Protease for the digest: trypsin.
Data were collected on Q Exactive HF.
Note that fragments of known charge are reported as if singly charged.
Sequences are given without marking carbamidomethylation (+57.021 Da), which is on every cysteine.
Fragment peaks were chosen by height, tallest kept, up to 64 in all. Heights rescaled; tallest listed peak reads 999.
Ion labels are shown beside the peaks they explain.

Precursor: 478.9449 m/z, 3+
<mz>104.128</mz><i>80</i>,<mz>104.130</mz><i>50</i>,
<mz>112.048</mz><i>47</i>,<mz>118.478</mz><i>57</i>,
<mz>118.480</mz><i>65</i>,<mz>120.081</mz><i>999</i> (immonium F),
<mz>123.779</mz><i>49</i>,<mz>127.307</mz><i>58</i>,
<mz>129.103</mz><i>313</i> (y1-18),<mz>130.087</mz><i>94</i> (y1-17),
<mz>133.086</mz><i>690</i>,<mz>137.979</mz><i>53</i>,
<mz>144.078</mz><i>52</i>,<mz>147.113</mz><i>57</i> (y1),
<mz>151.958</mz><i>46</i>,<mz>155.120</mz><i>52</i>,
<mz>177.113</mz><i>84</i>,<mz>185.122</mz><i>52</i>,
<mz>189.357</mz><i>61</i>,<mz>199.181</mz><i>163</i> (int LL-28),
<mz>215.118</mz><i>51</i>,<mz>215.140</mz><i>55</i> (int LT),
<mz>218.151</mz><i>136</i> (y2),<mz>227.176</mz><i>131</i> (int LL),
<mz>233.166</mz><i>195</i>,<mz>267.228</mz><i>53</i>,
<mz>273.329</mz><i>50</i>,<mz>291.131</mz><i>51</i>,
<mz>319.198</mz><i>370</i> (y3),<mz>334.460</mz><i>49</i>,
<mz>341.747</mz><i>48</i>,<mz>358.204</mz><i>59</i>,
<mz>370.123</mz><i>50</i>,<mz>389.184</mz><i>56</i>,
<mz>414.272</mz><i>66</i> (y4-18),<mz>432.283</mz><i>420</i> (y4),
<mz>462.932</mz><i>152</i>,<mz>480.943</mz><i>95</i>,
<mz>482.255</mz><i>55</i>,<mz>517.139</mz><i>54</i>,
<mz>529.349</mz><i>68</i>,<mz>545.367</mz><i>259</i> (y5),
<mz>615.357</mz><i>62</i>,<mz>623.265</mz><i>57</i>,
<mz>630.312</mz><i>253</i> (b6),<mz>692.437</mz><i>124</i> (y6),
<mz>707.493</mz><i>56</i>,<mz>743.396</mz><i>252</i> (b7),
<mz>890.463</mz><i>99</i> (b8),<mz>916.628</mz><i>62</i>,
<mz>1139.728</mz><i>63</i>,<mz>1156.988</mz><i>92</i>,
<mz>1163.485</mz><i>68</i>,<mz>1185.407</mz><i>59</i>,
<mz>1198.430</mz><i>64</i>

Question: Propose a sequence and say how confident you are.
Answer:
- GESKDLLFILTAK	0.99

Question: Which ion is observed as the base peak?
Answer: The ion immonium F gives the peak at m/z 120.081; it corresponds to the immonium ion of phenylalanine.

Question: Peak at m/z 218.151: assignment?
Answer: m/z 218.151, ion y2, the last 2 residues (AK), charge 1+.

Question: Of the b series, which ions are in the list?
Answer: b6, b7 and b8.

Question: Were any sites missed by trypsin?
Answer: 1, located after K4.